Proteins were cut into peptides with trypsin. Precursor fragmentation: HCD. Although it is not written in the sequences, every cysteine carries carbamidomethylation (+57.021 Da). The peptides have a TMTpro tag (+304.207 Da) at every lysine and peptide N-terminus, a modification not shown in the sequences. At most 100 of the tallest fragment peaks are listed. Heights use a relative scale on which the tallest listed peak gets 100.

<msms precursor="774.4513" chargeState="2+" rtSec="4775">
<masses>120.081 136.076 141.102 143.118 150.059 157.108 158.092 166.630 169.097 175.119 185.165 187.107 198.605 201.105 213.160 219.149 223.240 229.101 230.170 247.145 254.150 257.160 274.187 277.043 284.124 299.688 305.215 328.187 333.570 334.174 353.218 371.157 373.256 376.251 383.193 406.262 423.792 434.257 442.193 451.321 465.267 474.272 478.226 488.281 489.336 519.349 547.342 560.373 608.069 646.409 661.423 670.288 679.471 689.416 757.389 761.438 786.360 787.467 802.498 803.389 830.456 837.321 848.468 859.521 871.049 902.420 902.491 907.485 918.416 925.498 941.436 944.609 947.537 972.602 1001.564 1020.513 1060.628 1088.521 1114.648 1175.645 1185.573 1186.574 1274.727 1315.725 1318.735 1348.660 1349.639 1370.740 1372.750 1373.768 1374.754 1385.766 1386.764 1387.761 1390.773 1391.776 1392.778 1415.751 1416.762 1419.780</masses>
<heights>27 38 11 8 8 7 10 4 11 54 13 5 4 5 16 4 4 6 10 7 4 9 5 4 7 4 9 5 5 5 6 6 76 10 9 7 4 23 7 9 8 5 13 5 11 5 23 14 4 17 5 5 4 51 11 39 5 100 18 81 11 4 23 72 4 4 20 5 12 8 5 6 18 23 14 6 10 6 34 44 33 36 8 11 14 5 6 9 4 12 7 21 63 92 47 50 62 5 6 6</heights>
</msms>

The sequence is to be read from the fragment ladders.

The precursor is at m/z 774.4513, its charge is 2+, and its neutral mass is 1546.888 Da.

y ions, from the C-terminus, starting at water plus a proton (19.018):
y1 175.119: +156.101 = R
y2 274.187: +99.068 = V
y3 373.256: +99.069 = V
y4 488.281: +115.025 = D
y 787.467: +299.186 = a gap, not read here
y 902.491: +115.024 = D
y 1001.564: +99.073 = V
y 1114.648: +113.084 = L/I
How far from the last y ion to MH+? 433.25 = E with the terminal +304.21

Series: b; read from: N-terminus; start: a proton (1.007):
b1 434.257: +433.250 = E with the terminal +304.21
b2 547.342: +113.085 = L/I
b3 646.409: +99.067 = V
b4 761.438: +115.029 = D
b5 848.468: +87.030 = S
b6 947.537: +99.069 = V
b7 1060.628: +113.091 = L/I
b8 1175.645: +115.017 = D
b9 1274.727: +99.082 = V
What remains between the final b ion and the whole peptide (MH+, less water)? 255.16 = a gap, perhaps R + V

The matching sequence is ELVDSVLDVVR, which has a calculated mass of 1546.889 Da. The mass differences alone cannot distinguish L from I.

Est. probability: 99%
Identified fragments: 157.11 y1-18, 158.09 y1-17, 175.12 y1, 257.16 y2-17, 274.19 y2, 305.22 intact tag, 328.19 LVD internal, 373.26 y3, 406.26 a1, 434.26 b1, 488.28 y4, 519.35 a2, 547.34 b2, 646.41 b3, 761.44 b4, 787.47 y7, 830.46 b5-18, 848.47 b5, 902.49 y8, 947.54 b6, 1001.56 y9, 1060.63 b7, 1114.65 y10, 1175.65 b8, 1274.73 b9